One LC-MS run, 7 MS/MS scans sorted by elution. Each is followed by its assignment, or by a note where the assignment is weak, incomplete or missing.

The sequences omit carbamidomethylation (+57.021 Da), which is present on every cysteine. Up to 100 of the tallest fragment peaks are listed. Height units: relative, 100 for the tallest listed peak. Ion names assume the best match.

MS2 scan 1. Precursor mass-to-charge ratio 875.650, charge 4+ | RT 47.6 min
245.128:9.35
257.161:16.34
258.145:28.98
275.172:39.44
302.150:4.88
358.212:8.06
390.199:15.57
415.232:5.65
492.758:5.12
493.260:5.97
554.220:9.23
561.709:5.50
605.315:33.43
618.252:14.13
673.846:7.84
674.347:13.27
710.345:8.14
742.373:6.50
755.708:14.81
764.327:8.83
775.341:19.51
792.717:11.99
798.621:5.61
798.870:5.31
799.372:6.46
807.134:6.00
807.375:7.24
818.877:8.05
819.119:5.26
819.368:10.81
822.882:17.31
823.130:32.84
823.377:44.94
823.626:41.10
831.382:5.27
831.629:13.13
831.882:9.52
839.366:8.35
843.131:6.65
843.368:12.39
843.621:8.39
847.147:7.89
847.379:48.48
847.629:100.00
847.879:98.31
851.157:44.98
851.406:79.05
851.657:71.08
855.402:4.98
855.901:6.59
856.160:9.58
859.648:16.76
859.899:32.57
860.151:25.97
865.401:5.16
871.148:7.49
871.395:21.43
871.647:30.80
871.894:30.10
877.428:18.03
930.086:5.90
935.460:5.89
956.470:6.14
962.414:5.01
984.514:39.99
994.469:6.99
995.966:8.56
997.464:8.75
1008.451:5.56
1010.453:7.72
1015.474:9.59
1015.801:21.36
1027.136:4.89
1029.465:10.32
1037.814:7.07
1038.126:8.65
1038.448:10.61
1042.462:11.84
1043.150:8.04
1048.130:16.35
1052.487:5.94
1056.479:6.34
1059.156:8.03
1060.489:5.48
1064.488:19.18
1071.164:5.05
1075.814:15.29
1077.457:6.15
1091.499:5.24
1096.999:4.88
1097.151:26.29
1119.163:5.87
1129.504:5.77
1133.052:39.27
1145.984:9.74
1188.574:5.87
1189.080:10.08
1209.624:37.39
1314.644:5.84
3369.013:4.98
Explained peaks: 257.161 y2-H2O, 258.145 y2-NH3, 275.172 y2, 302.150 internal-PFG, 358.212 b3, 390.199 y3, 415.232 b4, 492.758 y8++, 493.260 y8++ iso1, 554.220 b10++, 605.315 y10++, 618.252 b11++, 673.846 y11++, 710.345 internal-PQQQID, 742.373 y12++, 755.708 y18+++, 764.327 b19+++, 775.341 b8-H3PO4, 839.366 b21+++, 847.379 y28++++, 847.629 y28++++ iso1, 847.879 y28++++ iso2, 851.157 precursor-H3PO4++++, 851.406 precursor-H3PO4++++ iso1, 851.657 precursor-H3PO4++++ iso2, 859.648 precursor-CH4SO++++, 859.899 precursor-CH4SO++++ iso1, 860.151 precursor-CH4SO++++ iso2, 871.148 precursor-H2O++++, 871.395 precursor-NH3++++, 871.647 precursor-NH3++++ iso1, 871.894 precursor-NH3++++ iso2, 956.470 y15++, 984.514 y8, 1048.130 y26+++, 1075.814 b27+++, 1077.457 b18++, 1096.999 b19-H3PO4++, 1097.151 y27+++, 1129.504 y28+++, 1133.052 y18++, 1145.984 b19++, 1188.574 y19-NH3++, 1189.080 y19-NH3++ iso1, 1209.624 y10
Assignment: LPFGGSM[Oxidation]S[Phospho]PHQPQQHQYHHPQPQQQIDQK
Confidence in the match: 70%
Next best: LPFGGS[Phospho]M[Oxidation]SPHQPQQHQYHHPQPQQQIDQK - 25%
Precursor neutral mass: 3498.571 Da

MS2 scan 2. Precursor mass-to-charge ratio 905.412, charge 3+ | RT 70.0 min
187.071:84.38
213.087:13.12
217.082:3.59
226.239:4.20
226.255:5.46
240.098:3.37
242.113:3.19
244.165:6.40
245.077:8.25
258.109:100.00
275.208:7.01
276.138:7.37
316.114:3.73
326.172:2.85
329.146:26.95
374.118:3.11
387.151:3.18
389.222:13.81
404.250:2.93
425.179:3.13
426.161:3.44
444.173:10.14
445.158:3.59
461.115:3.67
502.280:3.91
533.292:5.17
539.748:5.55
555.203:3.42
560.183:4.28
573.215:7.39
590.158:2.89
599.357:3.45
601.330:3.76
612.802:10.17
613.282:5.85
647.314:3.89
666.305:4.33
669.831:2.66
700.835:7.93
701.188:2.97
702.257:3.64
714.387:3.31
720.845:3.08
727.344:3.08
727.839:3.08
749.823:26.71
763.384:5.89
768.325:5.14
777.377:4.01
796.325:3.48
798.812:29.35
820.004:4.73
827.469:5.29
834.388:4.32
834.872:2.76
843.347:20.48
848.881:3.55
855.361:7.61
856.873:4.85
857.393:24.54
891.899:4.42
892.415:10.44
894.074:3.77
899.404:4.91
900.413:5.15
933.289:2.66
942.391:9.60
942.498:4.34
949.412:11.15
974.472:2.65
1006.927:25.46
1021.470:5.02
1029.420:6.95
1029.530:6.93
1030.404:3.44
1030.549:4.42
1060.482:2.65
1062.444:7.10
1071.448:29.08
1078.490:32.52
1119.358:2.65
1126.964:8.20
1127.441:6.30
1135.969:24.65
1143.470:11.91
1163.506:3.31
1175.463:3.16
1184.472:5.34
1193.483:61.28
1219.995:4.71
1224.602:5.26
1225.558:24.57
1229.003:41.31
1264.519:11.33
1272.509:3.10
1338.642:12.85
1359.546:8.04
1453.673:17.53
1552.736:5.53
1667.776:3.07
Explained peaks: 244.165 y2, 276.138 b2, 389.222 b3, 425.179 y3, 599.357 b5, 669.831 b12-NH3++, 714.387 b6, 768.325 y6, 777.377 b14-H2O++, 827.469 b7, 843.347 y15++, 855.361 y7, 899.404 precursor-H2O+++, 942.391 y8, 942.498 b8, 1029.420 y9, 1029.530 b9, 1143.470 y10, 1163.506 y21++, 1272.509 y11, 1359.546 y12, 1667.776 b15-H2O
Assignment: M[Oxidation]KLPLDIDSPTQSENSSSSQQT[Phospho]PK
Confidence in the match: 90%
Next best: M[Oxidation]KLPLDIDSPTQSENSSSS[Phospho]QQTPK - 10%
Chemical formula: C108H181N30O47PS
Intensity explained: 14%
Precursor neutral mass: 2713.214 Da
Likely interfering peptide: DAAADEEDDDDVDLFGEETEEEKK (3+), giving 187.071 b2, 258.109 b3, 275.208 y2, 329.146 b4, 404.250 y3, 444.173 b5, 533.292 y4, 573.215 b6, 702.257 b7, 763.384 y6, 1021.470 y8, 1078.490 y9, 1225.558 y10, 1338.642 y11, 1453.673 y12, 1552.736 y13

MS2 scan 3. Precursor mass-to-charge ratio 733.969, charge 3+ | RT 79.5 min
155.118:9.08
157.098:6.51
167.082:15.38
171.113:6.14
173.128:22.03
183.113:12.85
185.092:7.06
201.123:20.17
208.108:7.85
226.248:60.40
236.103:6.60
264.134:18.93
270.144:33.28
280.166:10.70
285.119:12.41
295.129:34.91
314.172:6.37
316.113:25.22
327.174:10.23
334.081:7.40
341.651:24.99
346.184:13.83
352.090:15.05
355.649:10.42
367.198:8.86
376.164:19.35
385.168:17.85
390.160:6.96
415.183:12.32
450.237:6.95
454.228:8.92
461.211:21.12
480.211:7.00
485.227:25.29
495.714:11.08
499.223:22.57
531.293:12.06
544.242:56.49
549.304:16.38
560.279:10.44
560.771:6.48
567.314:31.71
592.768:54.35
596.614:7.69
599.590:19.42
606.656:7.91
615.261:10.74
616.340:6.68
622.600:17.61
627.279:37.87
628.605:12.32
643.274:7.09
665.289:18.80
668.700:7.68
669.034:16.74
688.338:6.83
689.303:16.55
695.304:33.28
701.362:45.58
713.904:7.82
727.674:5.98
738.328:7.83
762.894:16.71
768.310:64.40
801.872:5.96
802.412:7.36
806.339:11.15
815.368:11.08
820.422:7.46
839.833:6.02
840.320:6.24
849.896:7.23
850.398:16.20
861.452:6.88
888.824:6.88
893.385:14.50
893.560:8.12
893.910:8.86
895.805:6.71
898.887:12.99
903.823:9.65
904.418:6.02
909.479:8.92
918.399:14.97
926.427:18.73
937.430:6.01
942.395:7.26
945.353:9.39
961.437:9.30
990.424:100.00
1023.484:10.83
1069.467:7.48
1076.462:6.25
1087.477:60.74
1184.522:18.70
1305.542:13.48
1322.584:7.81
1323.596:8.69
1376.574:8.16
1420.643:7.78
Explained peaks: 173.128 a2, 183.113 b2-H2O, 201.123 b2, 270.144 b3-H3PO4, 334.081 internal-SS[Phospho]P-H2O, 352.090 internal-SS[Phospho]P, 367.198 b4-H3PO4, 454.228 b5-H3PO4, 480.211 y4, 495.714 y8++, 544.242 y9++, 560.771 y10-CH4SO++, 567.314 b6-H3PO4, 592.768 y10++, 627.279 y11-H3PO4++, 643.274 y5, 665.289 b6, 768.310 y13++, 806.339 y6, 918.399 b9-H3PO4, 926.427 y8-CH4SO, 990.424 y8, 1023.484 y9-CH4SO, 1069.467 y9-H2O, 1087.477 y9, 1184.522 y10
Assignment: LSS[Phospho]PSLPSS[Phospho]PPPSYYM[Oxidation]GEK
Confidence in the match: 85%
Next best: LSSPS[Phospho]LPSS[Phospho]PPPSYYM[Oxidation]GEK - 5%
Chemical formula: C91H140N20O37P2S
Intensity explained: 41%
Precursor neutral mass: 2198.885 Da

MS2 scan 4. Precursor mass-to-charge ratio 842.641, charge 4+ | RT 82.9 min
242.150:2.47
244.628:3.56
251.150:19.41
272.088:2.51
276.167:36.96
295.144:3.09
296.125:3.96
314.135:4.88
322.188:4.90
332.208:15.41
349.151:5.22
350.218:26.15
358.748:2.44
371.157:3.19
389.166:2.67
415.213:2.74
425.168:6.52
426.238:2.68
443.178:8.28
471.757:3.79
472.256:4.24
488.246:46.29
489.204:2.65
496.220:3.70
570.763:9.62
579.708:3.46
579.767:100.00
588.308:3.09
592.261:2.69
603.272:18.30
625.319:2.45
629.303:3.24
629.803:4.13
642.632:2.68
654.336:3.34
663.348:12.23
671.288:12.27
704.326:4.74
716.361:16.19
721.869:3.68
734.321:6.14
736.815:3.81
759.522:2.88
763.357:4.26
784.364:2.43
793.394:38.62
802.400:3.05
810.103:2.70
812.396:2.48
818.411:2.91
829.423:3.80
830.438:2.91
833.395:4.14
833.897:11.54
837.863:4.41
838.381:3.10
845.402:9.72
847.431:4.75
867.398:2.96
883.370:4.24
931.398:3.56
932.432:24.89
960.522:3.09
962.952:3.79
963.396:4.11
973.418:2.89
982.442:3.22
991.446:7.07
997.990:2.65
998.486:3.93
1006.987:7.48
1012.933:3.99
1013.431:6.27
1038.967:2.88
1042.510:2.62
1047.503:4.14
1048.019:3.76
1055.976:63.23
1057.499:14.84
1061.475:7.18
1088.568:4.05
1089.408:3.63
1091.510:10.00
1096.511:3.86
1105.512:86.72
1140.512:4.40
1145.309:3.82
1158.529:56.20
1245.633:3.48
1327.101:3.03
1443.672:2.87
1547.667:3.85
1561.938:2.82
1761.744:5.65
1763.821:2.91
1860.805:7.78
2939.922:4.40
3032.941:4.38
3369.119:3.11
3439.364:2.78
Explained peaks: 242.150 internal-LQ, 244.628 y4++, 251.150 b2, 276.167 y2, 296.125 internal-PSE-H2O, 314.135 internal-PSE, 332.208 b3-H2O, 350.218 b3, 415.213 b8-H2O++, 426.238 internal-PSLQ, 443.178 internal-PESE, 471.757 b9-H2O++, 472.256 b9-H2O++ iso1, 488.246 y4, 570.763 y10-H2O++, 579.767 y10++, 588.308 b11++, 603.272 y5, 629.303 y11++, 629.803 y11++ iso1, 663.348 b6, 671.288 internal-PESELD, 704.326 b19+++, 716.361 y6, 829.423 b8-H2O, 833.897 b15++, 838.381 precursor-NH3++++, 845.402 y7, 847.431 b8, 932.432 y8, 960.522 b9, 962.952 b17++, 982.442 b18-H2O++, 991.446 b18++, 1006.987 b19-H3PO4++, 1055.976 b19++, 1061.475 y9, 1088.568 b10, 1091.510 y20-H3PO4++, 1096.511 b20-H2O++, 1105.512 b20++, 1140.512 y10-H2O, 1158.529 y10, 1443.672 y13
Assignment: HLVPSEPSLQSS[Phospho]PAREEGEVPESELDPDTR
Confidence in the match: 95%
Next best: nothing close
Chemical formula: C138H220N39O57P
Intensity explained: 73%
Precursor neutral mass: 3366.535 Da

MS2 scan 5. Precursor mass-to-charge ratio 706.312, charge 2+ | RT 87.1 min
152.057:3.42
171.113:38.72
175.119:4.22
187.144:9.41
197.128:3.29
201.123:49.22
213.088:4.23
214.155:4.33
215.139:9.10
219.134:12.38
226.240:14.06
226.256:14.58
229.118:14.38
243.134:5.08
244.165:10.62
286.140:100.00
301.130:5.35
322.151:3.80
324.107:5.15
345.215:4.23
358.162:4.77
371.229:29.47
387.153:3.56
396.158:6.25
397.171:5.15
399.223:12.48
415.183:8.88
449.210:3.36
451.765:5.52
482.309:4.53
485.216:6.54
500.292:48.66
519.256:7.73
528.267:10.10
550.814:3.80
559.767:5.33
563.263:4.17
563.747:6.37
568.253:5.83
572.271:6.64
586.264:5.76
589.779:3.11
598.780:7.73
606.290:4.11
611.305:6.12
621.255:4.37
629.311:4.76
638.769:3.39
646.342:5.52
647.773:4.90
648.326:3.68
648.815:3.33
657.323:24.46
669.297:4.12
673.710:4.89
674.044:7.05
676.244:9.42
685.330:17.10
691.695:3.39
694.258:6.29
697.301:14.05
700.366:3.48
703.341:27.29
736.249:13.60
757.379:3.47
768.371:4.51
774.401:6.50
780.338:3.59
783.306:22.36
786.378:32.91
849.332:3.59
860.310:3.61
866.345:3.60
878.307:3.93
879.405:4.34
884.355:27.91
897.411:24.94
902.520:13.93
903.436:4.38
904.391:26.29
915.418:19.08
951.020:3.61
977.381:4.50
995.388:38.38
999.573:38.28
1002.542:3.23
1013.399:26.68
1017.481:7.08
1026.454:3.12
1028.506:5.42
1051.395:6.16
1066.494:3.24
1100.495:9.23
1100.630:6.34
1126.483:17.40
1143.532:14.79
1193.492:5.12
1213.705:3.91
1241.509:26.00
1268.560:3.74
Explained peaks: 171.113 b2, 201.123 y2-H2O, 215.139 internal-IE-CO, 219.134 y2, 229.118 internal-LD, 243.134 internal-IE, 286.140 b3, 301.130 internal-HY, 358.162 internal-DIE, 371.229 a4, 399.223 b4, 519.256 y4, 528.267 b5, 563.747 y9++, 572.271 y10-H3PO4++, 598.780 b11-H3PO4++, 611.305 b6-H2O, 621.255 y10++, 629.311 b6, 638.769 b11-H2O++, 647.773 b11++, 657.323 precursor-H3PO4++, 685.330 y6-H3PO4, 697.301 precursor-H2O++, 783.306 y6, 786.378 y7-H3PO4, 866.345 y7-H2O, 884.355 y7, 915.418 y8-H3PO4, 995.388 y8-H2O, 1013.399 y8, 1028.506 y9-H3PO4, 1126.483 y9, 1143.532 y10-H3PO4, 1193.492 b10, 1241.509 y10
Assignment: GLDIETPS[Phospho]HYTV
Confidence in the match: 60%
Next best: GLDIET[Phospho]PSHYTV - 40%
Precursor neutral mass: 1410.609 Da

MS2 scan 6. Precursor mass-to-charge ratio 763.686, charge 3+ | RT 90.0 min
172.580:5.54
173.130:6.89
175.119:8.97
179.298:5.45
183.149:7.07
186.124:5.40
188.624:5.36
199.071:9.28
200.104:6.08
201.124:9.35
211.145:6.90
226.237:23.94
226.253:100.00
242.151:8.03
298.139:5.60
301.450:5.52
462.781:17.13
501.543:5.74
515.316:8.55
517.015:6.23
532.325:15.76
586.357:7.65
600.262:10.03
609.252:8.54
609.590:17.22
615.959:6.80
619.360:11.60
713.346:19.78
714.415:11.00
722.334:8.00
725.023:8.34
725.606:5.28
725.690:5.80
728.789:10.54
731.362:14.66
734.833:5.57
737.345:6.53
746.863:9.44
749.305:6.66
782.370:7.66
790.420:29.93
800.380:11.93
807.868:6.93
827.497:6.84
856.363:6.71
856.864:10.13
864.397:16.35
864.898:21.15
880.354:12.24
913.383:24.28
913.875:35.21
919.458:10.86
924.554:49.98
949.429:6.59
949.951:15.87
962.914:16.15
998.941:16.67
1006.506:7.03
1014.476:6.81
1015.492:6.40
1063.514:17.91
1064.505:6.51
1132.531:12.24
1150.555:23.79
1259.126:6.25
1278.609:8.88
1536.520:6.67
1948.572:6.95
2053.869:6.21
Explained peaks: 175.119 y1, 242.151 internal-GAL, 298.139 b3-H3PO4, 532.325 y4, 600.262 b7-H3PO4, 619.360 y5, 713.346 b8-H3PO4, 731.362 y14-NH3++, 790.420 y7, 800.380 b9-H3PO4, 880.354 b9-H2O, 919.458 y8, 1006.506 y9, 1063.514 y10, 1132.531 y11-H2O, 1150.555 y11, 1278.609 y12
Assignment: VS[Phospho]ESSGALSLQSGSEGNSPFIR
Confidence in the match: 35%
Next best: VSES[Phospho]SGALSLQSGSEGNSPFIR - 25%; VSESS[Phospho]GALSLQSGSEGNSPFIR - 25%; VSESSGALS[Phospho]LQSGSEGNSPFIR - 10%
Precursor neutral mass: 2288.036 Da

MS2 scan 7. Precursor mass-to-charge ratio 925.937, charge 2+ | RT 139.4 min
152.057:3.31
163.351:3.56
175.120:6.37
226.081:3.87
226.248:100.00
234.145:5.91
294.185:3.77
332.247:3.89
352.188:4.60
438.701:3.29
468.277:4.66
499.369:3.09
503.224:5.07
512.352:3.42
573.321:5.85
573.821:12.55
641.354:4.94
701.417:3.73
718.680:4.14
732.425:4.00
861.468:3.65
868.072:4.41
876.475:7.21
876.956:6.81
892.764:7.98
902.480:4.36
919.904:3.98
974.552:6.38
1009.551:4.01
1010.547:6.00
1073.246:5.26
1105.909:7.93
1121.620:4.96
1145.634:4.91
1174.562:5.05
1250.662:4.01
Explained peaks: 234.145 y2, 503.224 b5-H3PO4, 732.425 y7, 861.468 y8, 974.552 y9, 1121.620 y10, 1250.662 y11
Assignment: S[Phospho]FSQAEFLEANTVLSK
Confidence in the match: 65%
Next best: SFS[Phospho]QAEFLEANTVLSK - 25%
Precursor neutral mass: 1849.859 Da

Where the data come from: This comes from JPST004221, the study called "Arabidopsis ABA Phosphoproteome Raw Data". Sample: Arabidopsis thaliana. The sample: strain: Col-0; genotype: wild type; material: root; treatment: abscisic acid (ABA); dose: 50 µM; time: 0 min; extract: phosphopeptide enrichment (HAMMOC). Proteins were subjected to digestion with trypsin. Fragment spectra were generated by HCD and measured on Q Exactive.